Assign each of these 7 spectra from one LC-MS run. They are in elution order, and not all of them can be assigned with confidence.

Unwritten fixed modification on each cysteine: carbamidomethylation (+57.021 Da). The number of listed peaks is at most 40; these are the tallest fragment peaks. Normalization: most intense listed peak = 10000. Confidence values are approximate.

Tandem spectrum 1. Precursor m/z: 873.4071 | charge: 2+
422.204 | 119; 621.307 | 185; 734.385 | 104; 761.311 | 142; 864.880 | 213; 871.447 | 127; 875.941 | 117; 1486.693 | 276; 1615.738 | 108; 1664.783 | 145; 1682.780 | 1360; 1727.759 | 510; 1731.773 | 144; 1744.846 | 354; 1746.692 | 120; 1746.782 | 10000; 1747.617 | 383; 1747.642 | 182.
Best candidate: MQQKEDDHLAQM[Oxidation]QK
Est. probability: 90%
Modified residues: oxidation on M12
Elemental formula: C70H116N22O26S2
Matched intensity: 7%
Cleavages seen: 5 of 13
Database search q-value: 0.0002
Neutral mass: 1744.800 Da
Ion assignments:
422.204 → y3
621.307 → y5
734.385 → y6
871.447 → y7
1486.693 → y12
864.880 → prec-NH3++

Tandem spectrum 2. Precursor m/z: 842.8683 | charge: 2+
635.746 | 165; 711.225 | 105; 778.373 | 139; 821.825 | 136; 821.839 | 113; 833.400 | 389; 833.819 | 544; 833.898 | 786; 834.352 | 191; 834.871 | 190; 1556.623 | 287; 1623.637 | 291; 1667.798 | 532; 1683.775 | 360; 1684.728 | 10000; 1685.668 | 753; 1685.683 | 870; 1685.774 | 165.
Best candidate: KNSSQSSWGTNDDMK
Est. probability: 60%
Neutral mass: 1683.722 Da
Ion assignments:
1556.623 → y14
834.352 → prec-NH3++
1684.728 → prec

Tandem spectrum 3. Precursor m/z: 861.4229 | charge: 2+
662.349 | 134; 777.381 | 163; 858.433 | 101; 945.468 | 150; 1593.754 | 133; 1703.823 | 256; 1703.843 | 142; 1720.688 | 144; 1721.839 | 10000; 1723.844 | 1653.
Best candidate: KDFSAIDSAPEEKER
Est. probability: 90%
Modified residues: none
Elemental formula: C73H116N20O28
Matched intensity: 83%
Cleavages seen: 4 of 14
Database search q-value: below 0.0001
Neutral mass: 1720.831 Da
Ion assignments:
858.433 → y7
945.468 → y8
1593.754 → y14
662.349 → b6
777.381 → b7
1721.839 → prec

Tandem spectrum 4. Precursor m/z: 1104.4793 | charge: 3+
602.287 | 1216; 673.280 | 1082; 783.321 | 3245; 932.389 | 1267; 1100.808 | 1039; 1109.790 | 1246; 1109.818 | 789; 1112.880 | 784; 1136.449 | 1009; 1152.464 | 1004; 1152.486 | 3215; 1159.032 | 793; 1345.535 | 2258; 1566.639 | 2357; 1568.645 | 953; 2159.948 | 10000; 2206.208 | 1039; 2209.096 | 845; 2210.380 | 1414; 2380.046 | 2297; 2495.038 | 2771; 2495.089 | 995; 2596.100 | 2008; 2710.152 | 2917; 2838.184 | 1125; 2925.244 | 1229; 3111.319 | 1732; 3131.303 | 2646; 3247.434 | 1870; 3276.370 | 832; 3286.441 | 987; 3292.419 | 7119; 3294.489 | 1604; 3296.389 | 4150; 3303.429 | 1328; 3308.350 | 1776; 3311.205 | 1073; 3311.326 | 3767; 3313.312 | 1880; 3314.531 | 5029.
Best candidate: VTDASQNTDGYPGGGNVIGYDNNGNM[Oxidation]TSHPDK
Est. probability: 90%
Modified residues: oxidation on M26
Elemental formula: C135H203N41O55S
Matched intensity: 43%
Cleavages seen: 10 of 31
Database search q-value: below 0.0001
Neutral mass: 3310.416 Da
Ion assignments:
1345.535 → y12
673.280 → y12++
783.321 → y14++
2159.948 → y21
2380.046 → y23
2495.038 → y24
2596.100 → y25
2710.152 → y26
2838.184 → y27
2925.244 → y28
3111.319 → y30
602.287 → b6
932.389 → b9
1152.486 → b11

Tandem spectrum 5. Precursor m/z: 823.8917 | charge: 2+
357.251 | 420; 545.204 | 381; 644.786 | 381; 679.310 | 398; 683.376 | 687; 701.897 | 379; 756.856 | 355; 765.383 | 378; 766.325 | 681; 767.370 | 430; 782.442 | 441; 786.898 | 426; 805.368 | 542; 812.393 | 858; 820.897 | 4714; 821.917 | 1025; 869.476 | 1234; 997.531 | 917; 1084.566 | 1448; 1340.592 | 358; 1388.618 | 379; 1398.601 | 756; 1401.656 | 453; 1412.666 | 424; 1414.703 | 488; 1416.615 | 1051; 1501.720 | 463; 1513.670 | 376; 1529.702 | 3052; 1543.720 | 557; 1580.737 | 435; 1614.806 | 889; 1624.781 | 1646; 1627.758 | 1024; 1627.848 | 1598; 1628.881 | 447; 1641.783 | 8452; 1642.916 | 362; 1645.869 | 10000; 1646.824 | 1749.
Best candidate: TMDSQSQSVYYLPK
Est. probability: 90%
Modified residues: none
Elemental formula: C72H111N17O25S
Matched intensity: 12%
Cleavages seen: 7 of 13
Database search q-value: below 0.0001
Neutral mass: 1645.769 Da
Ion assignments:
357.251 → y3
683.376 → y5
782.442 → y6
869.476 → y7
997.531 → y8
1084.566 → y9
1414.703 → y12
545.204 → b5-H2O

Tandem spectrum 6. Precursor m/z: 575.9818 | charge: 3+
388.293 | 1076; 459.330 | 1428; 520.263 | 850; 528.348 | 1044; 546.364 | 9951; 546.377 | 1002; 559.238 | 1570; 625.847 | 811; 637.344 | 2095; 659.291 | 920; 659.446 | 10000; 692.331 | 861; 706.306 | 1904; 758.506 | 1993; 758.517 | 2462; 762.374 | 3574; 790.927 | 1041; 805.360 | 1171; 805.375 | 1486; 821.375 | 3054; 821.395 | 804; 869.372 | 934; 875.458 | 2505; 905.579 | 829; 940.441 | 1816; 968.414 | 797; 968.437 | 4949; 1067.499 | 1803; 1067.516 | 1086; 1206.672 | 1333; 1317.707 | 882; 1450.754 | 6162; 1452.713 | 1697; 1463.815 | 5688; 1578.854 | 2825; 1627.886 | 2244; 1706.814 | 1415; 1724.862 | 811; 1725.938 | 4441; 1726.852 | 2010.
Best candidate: VYKEGDEFVISALKK
Est. probability: 99%
Modified residues: none
Elemental formula: C80H128N18O24
Matched intensity: 55%
Cleavages seen: 9 of 14
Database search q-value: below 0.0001
Neutral mass: 1724.924 Da
Ion assignments:
388.293 → y3
459.330 → y4
546.364 → y5
659.446 → y6
758.517 → y7
905.579 → y8
1206.672 → y11
1463.815 → y13
692.331 → b6
821.375 → b7
968.437 → b8
1067.499 → b9
528.348 → y5-H2O
1317.707 → y12-H2O
940.441 → a8
1725.938 → prec

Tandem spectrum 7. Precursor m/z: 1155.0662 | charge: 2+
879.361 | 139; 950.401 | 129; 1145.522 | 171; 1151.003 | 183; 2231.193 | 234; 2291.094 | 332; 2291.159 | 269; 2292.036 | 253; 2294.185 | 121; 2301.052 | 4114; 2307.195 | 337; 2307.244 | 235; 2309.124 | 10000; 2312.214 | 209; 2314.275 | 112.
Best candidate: THNSEYFASAVGEVNVVNLMK
Est. probability: 60%
Neutral mass: 2308.118 Da
Ion assignments:
879.361 → b7
950.401 → b8
2309.124 → prec

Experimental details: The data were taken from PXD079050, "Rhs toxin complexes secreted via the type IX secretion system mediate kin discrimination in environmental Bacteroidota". The sample was obtained from Chryseobacterium nematophagum. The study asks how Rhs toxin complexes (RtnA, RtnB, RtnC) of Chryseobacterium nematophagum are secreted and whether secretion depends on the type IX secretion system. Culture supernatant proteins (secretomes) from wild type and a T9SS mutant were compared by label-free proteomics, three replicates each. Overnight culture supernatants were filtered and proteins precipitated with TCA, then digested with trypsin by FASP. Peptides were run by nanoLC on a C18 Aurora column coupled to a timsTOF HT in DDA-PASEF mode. Conditions of this sample: material: culture supernatant (secreted proteins); genotype: wild type; time: overnight culture; extract: TCA precipitation. The proteins had been digested by trypsin. Acquired on timsTOF HT.